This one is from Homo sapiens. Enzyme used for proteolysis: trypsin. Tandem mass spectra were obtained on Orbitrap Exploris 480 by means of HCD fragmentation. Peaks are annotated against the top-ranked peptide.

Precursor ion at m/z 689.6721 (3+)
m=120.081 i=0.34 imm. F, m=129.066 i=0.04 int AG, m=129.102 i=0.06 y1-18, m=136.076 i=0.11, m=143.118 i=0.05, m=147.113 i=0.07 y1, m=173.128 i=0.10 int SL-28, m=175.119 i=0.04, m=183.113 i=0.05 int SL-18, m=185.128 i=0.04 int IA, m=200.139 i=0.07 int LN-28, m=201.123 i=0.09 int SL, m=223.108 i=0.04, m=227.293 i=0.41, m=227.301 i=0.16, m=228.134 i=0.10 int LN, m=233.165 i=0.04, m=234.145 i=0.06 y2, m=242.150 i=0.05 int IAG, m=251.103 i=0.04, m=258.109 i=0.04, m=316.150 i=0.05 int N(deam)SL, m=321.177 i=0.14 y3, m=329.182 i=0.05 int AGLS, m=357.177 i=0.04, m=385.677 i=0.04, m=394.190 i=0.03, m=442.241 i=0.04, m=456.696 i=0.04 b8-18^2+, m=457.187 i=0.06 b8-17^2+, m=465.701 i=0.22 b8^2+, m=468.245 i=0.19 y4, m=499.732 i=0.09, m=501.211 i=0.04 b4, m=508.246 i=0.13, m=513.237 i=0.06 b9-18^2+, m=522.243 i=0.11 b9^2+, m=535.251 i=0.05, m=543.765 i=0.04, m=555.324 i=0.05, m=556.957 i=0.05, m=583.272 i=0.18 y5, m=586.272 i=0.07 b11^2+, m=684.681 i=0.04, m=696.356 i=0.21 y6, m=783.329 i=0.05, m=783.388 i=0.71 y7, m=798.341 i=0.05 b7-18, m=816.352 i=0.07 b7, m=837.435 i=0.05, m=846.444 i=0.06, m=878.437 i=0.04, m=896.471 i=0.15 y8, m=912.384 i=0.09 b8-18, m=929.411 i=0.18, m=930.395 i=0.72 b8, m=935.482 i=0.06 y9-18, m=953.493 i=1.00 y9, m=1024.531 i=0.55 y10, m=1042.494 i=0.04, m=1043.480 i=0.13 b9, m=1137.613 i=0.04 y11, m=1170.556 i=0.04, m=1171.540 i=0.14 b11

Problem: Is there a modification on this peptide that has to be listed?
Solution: Yes. Present: deamidation on N5.

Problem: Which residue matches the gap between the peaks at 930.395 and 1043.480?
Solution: The match is leucine or isoleucine (L/I): gap 113.085, residue mass 113.084.

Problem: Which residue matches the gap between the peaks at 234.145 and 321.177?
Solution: Measured gap 87.032 versus residue mass 87.032: a match to serine (S).

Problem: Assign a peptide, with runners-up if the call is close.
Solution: FDHTN(deam)SLNIAGLSLDFSSK - 0.95